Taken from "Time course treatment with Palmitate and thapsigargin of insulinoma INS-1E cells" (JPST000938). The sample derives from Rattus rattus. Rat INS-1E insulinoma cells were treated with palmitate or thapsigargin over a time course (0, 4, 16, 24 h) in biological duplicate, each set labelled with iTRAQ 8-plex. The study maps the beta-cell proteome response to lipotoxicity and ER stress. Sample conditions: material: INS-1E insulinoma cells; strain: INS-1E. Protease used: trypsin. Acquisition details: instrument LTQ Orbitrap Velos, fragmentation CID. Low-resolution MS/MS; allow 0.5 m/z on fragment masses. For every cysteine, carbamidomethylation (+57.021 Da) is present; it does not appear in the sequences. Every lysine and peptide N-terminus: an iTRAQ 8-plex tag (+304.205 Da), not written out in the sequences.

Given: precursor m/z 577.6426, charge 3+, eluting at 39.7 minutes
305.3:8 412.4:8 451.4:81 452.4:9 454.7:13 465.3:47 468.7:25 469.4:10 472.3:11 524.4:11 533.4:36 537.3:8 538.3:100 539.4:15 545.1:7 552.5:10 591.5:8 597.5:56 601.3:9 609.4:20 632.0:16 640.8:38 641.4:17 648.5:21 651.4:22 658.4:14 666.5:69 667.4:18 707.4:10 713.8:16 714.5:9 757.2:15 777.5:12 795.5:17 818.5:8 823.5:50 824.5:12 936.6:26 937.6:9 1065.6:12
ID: CSVGDIEGASK
Est. probability: 99%
Chemical formula: C58[13C]14H123N19[15N]2O25S | Theoretical neutral mass: 1729.9130 Da | Precursor mass error: -4.1 ppm | Explained intensity: 85% | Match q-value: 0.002 | From protein: Leucine-rich PPR motif-containing protein, mitochondrial (Lrpprc, Q5SGE0) | Precursor neutral mass: 1729.906 Da | Order not fixed by the main ion series: G4-D5
Peaks accounted for: 305.3 (y3++), 412.4 (b5++), 451.4 (y1), 452.4 (y1 M+1), 454.7 (y6++), 465.3 (b1), 468.7 (b6++), 524.4 (a2 or b7-H2O++), 533.4 (b7++), 538.3 (y2), 539.4 (y2 M+1), 552.5 (b2), 591.5 (y3-H2O), 597.5 (b9++), 609.4 (y3), 632.0 (b10-H2O++), 640.8 (b10++), 648.5 (y4-H2O), 651.4 (b3), 666.5 (y4), 667.4 (y4 M+1), 777.5 (y5-H2O), 795.5 (y5), 823.5 (b5), 824.5 (b5 M+1), 936.6 (b6), 937.6 (b6 M+1), 1065.6 (b7)